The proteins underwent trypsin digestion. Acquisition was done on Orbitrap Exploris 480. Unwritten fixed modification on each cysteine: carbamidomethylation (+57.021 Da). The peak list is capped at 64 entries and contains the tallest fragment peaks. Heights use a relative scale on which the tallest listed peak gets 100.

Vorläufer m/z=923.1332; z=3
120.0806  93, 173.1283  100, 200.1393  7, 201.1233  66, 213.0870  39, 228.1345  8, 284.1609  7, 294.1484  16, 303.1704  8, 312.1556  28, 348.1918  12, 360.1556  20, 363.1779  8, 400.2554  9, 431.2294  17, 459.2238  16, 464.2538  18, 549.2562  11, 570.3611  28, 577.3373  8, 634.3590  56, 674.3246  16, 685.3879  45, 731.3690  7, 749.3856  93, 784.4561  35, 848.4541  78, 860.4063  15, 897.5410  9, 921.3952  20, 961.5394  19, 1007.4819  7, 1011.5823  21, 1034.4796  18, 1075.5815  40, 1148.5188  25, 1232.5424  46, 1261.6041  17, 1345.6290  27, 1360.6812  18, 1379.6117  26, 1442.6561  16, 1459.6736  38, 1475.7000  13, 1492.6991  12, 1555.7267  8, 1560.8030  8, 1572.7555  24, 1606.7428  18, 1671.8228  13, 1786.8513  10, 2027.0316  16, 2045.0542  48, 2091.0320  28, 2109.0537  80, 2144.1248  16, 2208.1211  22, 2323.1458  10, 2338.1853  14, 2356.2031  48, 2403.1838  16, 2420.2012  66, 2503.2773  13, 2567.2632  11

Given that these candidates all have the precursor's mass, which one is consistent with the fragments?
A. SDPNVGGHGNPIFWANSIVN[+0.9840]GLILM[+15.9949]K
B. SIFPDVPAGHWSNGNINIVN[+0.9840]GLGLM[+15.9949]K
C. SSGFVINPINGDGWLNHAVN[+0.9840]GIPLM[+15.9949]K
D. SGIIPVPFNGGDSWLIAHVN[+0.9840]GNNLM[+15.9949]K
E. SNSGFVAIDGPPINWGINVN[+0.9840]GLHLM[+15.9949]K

Best fit: B
Matched b and y ions per candidate: 1 for A, 16 for B, 2 for C, 1 for D and 2 for E.

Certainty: secure
Labelled peaks:
294.1484 y2
464.2538 y4
577.3373 y5
634.3590 y6
749.3856 y7
848.4541 y8
961.5394 y9
1075.5815 y10
1560.8030 y15
2109.0537 y20
2208.1211 y21
2323.1458 y22
2420.2012 y23
2567.2632 y24
201.1233 b2
348.1918 b3
400.2554 y4-64
570.3611 y6-64
685.3879 y7-64
784.4561 y8-64
897.5410 y9-64
1011.5823 y10-64
2045.0542 y20-64
2091.0320 y20-18
2144.1248 y21-64
2356.2031 y23-64
2403.1838 y23-17
2503.2773 y24-64
173.1283 a2
200.1393 NI-28 internal
213.0870 PD internal
228.1345 NI internal
312.1556 PDV internal
360.1556 FPD internal
363.1779 PAGH internal
431.2294 LGLM[+15.9949] internal
459.2238 FPDV internal
549.2562 PAGHW internal
120.0806 immonium F